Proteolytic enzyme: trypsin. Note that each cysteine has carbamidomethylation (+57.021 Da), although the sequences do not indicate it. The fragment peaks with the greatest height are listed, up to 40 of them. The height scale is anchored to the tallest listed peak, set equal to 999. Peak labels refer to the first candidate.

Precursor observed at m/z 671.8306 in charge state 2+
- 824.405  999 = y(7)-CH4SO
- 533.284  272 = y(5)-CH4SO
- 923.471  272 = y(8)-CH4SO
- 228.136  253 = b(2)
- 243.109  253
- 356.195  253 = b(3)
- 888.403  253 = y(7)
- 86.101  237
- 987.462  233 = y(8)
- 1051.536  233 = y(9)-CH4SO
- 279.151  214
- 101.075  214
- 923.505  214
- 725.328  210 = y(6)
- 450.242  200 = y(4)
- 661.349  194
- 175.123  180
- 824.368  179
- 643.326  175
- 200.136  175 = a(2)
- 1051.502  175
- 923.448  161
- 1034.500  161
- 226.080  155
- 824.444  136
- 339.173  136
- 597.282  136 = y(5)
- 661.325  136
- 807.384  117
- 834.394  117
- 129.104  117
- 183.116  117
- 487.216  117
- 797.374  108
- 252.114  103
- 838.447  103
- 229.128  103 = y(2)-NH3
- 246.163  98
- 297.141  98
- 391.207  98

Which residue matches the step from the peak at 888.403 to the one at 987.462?
It works out to 99.059, which fits valine (V) (residue mass 99.068).

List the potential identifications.
INQVYQM(ox)GFAR (secure, 99%)

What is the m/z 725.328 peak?
For m/z 725.328, the assignment is y(6): the last 6 residues (QMGFAR), charge 1+.

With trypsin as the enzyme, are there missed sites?
Count: 0.

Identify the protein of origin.
Hop family outer membrane protein HopI (hopI, A0A7K1P1D7, Helicobacter pylori), residues 506 to 516.

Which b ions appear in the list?
b2 and b3.